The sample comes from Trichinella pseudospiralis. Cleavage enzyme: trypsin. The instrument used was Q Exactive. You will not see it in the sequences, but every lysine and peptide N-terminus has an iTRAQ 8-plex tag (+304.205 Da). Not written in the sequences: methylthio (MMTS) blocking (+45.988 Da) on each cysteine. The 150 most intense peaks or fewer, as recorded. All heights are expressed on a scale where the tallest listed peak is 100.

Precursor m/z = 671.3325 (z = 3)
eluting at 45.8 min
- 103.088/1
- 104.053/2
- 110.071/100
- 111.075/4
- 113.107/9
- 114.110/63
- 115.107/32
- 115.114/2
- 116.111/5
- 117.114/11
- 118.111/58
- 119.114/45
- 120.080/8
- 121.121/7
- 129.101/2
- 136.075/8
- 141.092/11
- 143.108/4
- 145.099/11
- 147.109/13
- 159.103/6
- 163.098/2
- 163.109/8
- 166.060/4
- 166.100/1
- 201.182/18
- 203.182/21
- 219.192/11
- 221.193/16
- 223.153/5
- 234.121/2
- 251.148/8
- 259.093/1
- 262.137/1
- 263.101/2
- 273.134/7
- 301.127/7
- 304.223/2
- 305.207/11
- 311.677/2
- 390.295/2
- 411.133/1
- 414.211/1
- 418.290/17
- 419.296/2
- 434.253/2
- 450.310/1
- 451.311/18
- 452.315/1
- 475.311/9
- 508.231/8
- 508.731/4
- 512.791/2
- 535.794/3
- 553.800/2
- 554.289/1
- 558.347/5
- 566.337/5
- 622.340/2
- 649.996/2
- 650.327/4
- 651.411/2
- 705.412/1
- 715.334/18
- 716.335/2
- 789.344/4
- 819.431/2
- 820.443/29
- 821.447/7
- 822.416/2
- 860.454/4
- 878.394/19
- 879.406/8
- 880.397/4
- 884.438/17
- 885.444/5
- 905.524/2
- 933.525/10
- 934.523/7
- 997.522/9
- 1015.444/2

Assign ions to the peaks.
451.311	y1 +K
566.337	y2 +D
715.334	y3 +C
878.394	y4 +Y
1015.444	y5 +H
508.231	y5 2+
418.290	b1 +L
475.311	b2 +G
622.340	b3 +M[+15.9949]
884.438	b5 +FD
997.522	b6 +L
558.347	b3-CH4SO
705.412	b4-CH4SO
820.443	b5-CH4SO
933.525	b6-CH4SO
390.295	a1
649.996	p-CH4SO 3+
223.153	int. LH-CO
251.148	int. LH
263.101	int. FD
301.127	int. HY
104.053	imm M
110.071	imm H
136.075	imm Y
305.207	whole tag
113.107	reporter
114.110	reporter
115.107	reporter
115.114	reporter
116.111	reporter
117.114	reporter
118.111	reporter
119.114	reporter
121.121	reporter
111.075	imm H 13C
419.296	b1 13C
452.315	y1 13C
508.731	y5 2+ 13C
650.327	p-CH4SO 3+ 13C
716.335	y3 13C
821.447	b5-CH4SO 13C
885.444	b5 13C
934.523	b6-CH4SO 13C

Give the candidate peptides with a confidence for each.
LGM[+15.9949]FDLHYCDK
Match confidence: confident, 99%
Could also be: -

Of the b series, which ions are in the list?
b1, b2, b3, b5 and b6.

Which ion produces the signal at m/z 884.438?
You are looking at b5 at m/z 884.438, which corresponds to the first 5 residues (LGMFD), charge 1+.